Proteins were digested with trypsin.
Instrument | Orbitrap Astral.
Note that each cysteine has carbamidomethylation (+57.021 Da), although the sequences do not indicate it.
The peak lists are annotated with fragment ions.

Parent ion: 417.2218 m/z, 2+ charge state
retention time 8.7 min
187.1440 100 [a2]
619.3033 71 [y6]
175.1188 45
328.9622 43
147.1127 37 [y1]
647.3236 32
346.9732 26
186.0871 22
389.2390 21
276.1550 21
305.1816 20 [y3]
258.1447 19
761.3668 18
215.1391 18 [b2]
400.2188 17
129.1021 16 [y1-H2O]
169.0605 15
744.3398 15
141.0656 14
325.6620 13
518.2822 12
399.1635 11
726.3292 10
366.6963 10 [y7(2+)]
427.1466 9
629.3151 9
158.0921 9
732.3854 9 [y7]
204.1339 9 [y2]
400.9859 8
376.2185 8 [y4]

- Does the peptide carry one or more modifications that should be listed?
  None.

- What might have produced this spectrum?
    TLDQATGK: near certain, 98%

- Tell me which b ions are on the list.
  b2.

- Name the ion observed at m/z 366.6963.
  Ion y7(2+) is the peak at m/z 366.6963: the last 7 residues (LDQATGK), charge 2+.

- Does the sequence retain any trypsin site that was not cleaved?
  No, none.

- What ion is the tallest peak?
  m/z 187.1440 is labelled a2, which refers to the first 2 residues (TL), charge 1+, minus CO.